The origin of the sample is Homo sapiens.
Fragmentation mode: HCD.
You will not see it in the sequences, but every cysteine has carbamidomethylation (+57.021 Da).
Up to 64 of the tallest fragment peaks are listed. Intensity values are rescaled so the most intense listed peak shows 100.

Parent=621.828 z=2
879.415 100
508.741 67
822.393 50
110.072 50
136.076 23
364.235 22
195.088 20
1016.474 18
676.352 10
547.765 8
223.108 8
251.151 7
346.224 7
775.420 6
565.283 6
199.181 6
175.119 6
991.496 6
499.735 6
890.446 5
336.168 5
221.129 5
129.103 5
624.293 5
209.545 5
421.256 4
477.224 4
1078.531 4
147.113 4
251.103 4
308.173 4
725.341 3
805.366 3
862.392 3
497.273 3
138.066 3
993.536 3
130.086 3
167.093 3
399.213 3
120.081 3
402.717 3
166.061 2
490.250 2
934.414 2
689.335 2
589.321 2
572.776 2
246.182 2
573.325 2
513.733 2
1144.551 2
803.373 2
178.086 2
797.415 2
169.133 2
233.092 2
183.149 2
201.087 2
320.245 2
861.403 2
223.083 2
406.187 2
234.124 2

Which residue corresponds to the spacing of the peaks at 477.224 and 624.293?
Taking the difference yields 147.069, in agreement with phenylalanine (F), residue mass 147.068.

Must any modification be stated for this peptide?
No modification to report.

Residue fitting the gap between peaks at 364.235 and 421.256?
A residue mass of 57.021, that of glycine (G), matches the observed gap of 57.021.

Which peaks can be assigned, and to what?
110.072 imm H
120.081 imm F
167.093 int(HG-CO)
175.119 y1
195.088 int(HG)
199.181 a2
251.151 int(LH)
308.173 int(LHG)
346.224 b3-H2O
364.235 b3
406.187 y3
421.256 b4
477.224 y4
499.735 y9-H2O++
508.741 y9++
565.283 y10++
624.293 y5
725.341 y6
805.366 y7-NH3
822.393 y7
861.403 y8-H2O
862.392 y8-NH3
879.415 y8
1016.474 y9

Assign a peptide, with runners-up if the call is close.
ILHGPTFAACR
Conf.: very strong, 99%
Also possible: n/a

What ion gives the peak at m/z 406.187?
m/z 406.187 is assigned as y3, that is, the last 3 residues (ACR), charge 1+.

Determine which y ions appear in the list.
y1, y3, y4, y5, y6, y7, y8, y9 and y10.